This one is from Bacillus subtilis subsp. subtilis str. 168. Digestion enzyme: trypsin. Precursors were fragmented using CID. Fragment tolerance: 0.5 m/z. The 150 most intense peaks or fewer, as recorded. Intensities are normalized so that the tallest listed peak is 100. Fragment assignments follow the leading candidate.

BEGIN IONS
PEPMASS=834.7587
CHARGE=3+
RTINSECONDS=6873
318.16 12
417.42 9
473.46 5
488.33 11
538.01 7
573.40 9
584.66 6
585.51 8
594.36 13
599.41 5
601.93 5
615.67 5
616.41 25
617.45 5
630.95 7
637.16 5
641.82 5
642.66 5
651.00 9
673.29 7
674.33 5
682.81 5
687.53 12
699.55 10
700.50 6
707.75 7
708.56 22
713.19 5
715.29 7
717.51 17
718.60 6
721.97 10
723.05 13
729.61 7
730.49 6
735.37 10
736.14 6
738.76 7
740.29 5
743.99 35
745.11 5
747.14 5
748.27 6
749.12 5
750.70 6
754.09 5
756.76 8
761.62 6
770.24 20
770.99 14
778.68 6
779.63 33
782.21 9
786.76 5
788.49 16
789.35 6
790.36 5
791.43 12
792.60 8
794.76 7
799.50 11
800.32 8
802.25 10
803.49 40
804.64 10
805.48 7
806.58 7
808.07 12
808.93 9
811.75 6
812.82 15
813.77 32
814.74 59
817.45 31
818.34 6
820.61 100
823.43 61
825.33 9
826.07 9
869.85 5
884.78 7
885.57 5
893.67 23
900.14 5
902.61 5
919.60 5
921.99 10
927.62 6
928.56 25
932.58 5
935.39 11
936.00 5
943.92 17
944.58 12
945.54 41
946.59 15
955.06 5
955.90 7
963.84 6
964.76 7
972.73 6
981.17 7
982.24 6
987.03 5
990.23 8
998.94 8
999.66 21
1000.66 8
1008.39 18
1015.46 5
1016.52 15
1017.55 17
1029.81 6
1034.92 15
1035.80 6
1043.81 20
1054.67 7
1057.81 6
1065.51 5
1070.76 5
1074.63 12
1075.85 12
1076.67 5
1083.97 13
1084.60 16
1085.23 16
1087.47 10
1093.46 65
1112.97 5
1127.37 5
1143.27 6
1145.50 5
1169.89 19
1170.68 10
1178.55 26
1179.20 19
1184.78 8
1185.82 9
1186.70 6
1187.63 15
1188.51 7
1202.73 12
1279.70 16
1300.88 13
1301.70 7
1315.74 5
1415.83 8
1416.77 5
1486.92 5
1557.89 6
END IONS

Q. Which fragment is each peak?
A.
318.16 y2 +K[Carbamyl]K
417.42 y3 +V
488.33 y4 +A
616.41 y6 +GA
717.51 y7 +T
1016.52 y10 +ANN
1087.47 y11 +A
1202.73 y12 +D
601.93 y12++
1315.74 y13 +L
1074.63 b9
1187.63 b10 +I
594.36 b10++
1300.88 b11 +L
651.00 b11++
1415.83 b12 +D
708.56 b12++
743.99 b13++ +A
893.67 b16++ +ANN
943.92 b17++ +T
1008.39 b19++ +GA
1043.81 b20++ +A
1093.46 b21++ +V
1178.55 b22++ +K[Carbamyl]
803.49 a7
699.55 b12-H2O++ or y7-H2O
779.63 y15++ or b14++
945.54 y9 or b8
617.45 y6 13C
718.60 y7 13C
1188.51 b10 13C
1301.70 b11 13C
1416.77 b12 13C

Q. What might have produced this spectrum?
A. TMEERLANEILDAANNTGAAVK[Carbamyl]K
Confidence: 0.90

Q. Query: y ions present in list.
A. y2, y3, y4, y6, y7, y10, y11, y12 and y13.